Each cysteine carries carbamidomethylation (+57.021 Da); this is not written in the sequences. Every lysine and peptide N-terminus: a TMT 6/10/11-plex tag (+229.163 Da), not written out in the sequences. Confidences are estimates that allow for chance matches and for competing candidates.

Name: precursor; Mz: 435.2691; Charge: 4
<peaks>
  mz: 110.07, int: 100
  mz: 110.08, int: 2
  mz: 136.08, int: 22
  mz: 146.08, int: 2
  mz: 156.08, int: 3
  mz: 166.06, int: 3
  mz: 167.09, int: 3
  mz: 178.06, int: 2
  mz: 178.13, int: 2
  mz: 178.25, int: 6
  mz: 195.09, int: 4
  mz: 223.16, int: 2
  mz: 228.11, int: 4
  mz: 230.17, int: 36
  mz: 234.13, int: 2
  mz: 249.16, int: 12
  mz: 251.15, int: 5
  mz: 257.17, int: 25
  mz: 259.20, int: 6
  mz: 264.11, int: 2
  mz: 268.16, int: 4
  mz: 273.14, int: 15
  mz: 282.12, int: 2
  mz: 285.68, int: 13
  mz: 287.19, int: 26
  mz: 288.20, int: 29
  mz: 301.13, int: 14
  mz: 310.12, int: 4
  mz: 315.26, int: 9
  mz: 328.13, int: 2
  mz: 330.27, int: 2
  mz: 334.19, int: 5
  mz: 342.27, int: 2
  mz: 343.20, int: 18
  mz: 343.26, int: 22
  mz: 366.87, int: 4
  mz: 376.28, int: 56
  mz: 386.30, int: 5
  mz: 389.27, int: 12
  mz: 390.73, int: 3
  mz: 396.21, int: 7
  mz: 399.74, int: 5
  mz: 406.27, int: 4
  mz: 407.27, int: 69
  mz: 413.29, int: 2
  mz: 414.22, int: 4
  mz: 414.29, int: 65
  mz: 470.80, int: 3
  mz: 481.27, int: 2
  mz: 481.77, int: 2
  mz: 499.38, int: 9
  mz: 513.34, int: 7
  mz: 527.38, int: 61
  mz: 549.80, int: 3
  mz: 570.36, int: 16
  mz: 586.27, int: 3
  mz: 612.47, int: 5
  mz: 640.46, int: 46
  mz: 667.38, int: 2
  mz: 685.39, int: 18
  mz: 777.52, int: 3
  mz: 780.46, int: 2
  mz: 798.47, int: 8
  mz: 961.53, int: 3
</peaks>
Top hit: IALLHYLDGHK - very high, 99%
Modified residues: only the fixed ones; Calculated monoisotopic mass: 1737.0343 Da; Mass error: +7.5 ppm; Intensity explained: 77%; Bonds covered: 10 of 10; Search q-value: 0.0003; Species: Desulfitobacterium hafniense; Peptide ends: one end was not made by the enzyme
What each peak is: 376.28 y1, 513.34 y2, 257.17 y2 2+, 570.36 y3, 285.68 y3 2+, 685.39 y4, 343.20 y4 2+, 798.47 y5, 399.74 y5 2+, 961.53 y6, 481.27 y6 2+, 549.80 y7 2+, 366.87 y7 3+, 343.26 b1, 414.29 b2, 527.38 b3, 640.46 b4, 777.52 b5, 389.27 b5 2+, 470.80 b6 2+, 667.38 y4-H2O, 334.19 y4-H2O 2+, 780.46 y5-H2O, 390.73 y5-H2O 2+, 315.26 a1, 386.30 a2, 499.38 a3, 612.47 a4, 167.09 internal GH-CO, 195.09 internal GH, 223.16 internal LH-CO, 251.15 internal LH, 273.14 internal HY-CO, 301.13 internal HY, 310.12 internal DGH, 414.22 internal LHY, 110.07 immonium H, 136.08 immonium Y, 230.17 intact tag, 481.77 y6 2+ M+1

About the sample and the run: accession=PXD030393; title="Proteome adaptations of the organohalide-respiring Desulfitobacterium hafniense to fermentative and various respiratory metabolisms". Organism(s): Desulfitobacterium hafniense DCB-2. Sample details: strain: DCB-2; material: cells; extract: OFF-Gel peptide fraction; fraction: 10. Digestion: trypsin. Spectra were recorded on Orbitrap Fusion Lumos using HCD fragmentation.